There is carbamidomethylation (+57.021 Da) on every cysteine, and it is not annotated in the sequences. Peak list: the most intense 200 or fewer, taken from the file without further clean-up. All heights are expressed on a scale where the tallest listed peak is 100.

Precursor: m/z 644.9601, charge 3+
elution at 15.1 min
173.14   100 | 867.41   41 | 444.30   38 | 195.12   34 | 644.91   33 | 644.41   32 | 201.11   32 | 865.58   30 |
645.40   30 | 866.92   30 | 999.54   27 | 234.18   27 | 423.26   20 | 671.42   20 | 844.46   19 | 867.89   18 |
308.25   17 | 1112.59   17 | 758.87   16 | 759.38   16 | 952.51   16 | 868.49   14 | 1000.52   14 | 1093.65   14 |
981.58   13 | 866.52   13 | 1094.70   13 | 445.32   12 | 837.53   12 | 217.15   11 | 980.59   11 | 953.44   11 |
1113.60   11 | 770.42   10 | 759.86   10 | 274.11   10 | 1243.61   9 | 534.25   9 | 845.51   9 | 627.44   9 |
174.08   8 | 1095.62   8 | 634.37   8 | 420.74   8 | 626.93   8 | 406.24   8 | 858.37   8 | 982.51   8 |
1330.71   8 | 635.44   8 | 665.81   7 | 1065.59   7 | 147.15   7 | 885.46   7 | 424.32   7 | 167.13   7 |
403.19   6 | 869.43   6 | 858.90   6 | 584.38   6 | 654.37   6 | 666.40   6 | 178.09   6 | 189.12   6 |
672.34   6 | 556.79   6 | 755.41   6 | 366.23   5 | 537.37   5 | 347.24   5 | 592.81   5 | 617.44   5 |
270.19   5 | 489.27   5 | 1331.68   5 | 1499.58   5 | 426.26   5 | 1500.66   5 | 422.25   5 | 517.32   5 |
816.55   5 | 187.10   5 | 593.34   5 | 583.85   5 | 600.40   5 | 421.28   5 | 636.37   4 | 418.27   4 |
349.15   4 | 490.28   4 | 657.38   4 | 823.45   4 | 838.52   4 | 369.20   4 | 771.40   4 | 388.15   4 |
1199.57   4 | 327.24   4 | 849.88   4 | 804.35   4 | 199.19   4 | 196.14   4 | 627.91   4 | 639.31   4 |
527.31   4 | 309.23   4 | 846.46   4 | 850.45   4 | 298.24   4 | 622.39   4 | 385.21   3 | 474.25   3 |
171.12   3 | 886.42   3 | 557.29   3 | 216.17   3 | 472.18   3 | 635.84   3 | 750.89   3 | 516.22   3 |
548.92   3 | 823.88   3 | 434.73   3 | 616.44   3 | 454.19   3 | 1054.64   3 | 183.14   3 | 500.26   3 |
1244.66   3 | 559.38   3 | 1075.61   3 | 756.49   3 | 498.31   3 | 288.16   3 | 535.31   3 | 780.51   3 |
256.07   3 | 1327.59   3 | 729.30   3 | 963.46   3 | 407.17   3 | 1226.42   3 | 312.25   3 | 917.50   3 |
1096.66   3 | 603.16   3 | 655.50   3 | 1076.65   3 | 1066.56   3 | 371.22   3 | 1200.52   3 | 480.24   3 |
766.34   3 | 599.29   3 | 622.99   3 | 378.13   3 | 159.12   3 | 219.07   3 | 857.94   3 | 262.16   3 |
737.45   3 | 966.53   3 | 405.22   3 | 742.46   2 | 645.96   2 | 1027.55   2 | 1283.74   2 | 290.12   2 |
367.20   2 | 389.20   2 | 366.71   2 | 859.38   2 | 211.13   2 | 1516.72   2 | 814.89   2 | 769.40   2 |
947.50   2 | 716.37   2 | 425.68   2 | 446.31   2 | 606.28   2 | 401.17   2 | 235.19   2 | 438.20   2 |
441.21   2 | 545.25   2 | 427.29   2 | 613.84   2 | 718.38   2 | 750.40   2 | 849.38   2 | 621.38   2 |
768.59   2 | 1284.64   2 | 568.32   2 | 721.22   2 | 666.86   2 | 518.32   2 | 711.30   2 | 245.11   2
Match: TVSEGESMLNDVHQGDSK
P(correct): 0.99
Modified residues: none
Formula: C77H125N23O33S
Calculated monoisotopic mass: 1931.8531 Da
Mass error: +2.8 ppm
Matched intensity: 30%
Backbone bonds with an ion: 16 of 17
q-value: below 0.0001
Protein: DNA primase DnaG (dnaG, A9A2F9)
Residues: 133-150
Species: Nitrosopumilus maritimus
Measured neutral mass: 1931.858 Da
Stretches of unproven order: T1-V2
Peaks accounted for:
mz,ion
173.14,a2
444.30,y12^3
201.11,b2
866.92,y16^2
999.54,y9
234.18,y2
671.42,y6
1112.59,y10
758.87,y14^2
1000.52,y9 M+1
217.15,y2-NH3
1113.60,y10 M+1
770.42,y7
1243.61,y11
534.25,y5
406.24,y4
1330.71,y12
147.15,y1
885.46,y8
1331.68,y12 M+1
349.15,y3
771.40,y7 M+1
474.25,b5
886.42,y8 M+1
1244.66,y11 M+1
288.16,b3
535.31,y5 M+1
407.17,y4 M+1
1516.72,y14

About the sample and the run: Sample origin: Nitrosopumilus maritimus SCM1. Recorded for this sample: strain: SCM1; material: whole cells; medium: trace metal clean medium with 1 mM ammonia. The proteins had been digested by trypsin. Measured on Orbitrap Fusion. Fragments were measured at unit resolution, so match them within 0.5 m/z.